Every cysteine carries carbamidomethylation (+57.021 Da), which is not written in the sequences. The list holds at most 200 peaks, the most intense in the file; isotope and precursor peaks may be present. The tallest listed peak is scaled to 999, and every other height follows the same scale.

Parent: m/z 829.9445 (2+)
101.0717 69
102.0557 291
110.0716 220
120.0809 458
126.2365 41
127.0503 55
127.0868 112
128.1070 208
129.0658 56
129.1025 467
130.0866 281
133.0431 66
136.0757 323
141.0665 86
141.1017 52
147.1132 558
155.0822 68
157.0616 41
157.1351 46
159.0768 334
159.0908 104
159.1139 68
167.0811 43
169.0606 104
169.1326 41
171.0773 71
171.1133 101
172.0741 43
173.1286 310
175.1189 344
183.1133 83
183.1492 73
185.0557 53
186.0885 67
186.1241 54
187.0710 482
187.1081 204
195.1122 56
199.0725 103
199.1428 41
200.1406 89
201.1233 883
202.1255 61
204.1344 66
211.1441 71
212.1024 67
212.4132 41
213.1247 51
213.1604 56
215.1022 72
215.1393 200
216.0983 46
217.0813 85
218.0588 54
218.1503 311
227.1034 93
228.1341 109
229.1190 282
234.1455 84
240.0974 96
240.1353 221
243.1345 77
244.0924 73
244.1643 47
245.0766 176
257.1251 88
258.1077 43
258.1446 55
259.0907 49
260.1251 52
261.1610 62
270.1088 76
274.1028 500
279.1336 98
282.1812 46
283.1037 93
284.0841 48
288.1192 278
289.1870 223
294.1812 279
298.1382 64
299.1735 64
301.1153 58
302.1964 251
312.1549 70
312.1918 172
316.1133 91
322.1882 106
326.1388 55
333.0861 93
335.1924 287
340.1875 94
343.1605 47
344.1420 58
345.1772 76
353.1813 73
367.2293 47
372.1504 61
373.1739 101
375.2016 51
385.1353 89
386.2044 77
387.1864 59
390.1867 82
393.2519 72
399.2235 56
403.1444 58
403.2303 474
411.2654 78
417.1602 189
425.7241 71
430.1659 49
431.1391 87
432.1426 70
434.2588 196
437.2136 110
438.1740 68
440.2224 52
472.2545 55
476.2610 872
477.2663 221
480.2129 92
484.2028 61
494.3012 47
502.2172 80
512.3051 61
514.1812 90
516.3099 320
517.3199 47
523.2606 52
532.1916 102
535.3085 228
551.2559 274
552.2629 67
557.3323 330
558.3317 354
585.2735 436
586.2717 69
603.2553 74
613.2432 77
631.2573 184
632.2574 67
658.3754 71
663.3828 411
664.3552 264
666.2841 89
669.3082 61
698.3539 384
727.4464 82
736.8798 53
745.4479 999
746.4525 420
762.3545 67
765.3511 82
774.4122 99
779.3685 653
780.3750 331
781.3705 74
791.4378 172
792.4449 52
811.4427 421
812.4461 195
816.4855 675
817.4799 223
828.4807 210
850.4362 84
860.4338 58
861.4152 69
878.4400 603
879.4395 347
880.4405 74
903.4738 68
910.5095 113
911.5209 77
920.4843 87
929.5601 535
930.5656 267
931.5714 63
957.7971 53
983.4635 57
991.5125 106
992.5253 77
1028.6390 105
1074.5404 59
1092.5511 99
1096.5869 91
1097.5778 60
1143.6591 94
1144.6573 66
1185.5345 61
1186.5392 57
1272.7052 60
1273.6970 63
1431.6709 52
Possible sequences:
- VTGEEDVLAPLTVTSK | 99%
Elemental formula: C72H123N17O27 | Explained intensity: 31% | Backbone bonds with an ion: 13 of 15 | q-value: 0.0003 | Taxon: Phaeodactylum tricornutum | Measured neutral mass: 1657.874 Da
Peaks accounted for: imm(E) (102.06) | y1-H2O (129.10) | y1-NH3 (130.09) | y1 (147.11) | a2 (173.13) | b2-H2O (183.11) | b2 (201.12) | b2 isotope (202.13) | y2 (234.15) | b3-H2O (240.14) | b3 (258.14) | TGE-H2O internal (270.11) | LAP internal (282.18) | TGE internal (288.12) | PLT-H2O internal (294.18) | PLT internal (312.19) | GEE internal (316.11) | y3 (335.19) | b4 (387.19) | DVLA internal (399.22) | TGEE internal (417.16) | GEED internal (431.14) | y4 (434.26) | PLTVT internal (512.31) | y5 (535.31) | b6-H2O (613.24) | b6 (631.26) | b6 isotope (632.26) | y7-H2O (727.45) | y7 (745.45) | y7 isotope (746.45) | y8 (816.49) | y9 (929.56) | y9 isotope (930.57) | y9 2nd isotope (931.57) | y10 (1028.64) | y11 (1143.66) | y11 isotope (1144.66) | y12 (1272.71)

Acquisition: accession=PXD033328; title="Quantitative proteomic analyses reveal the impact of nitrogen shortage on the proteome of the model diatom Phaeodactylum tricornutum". Organism(s): Phaeodactylum tricornutum. Conditions of this sample: strain: Pt1 CCMP2561; material: cells; time: 7 days. Proteins were subjected to digestion with trypsin. MS/MS on Q Exactive HF, fragmentation by HCD.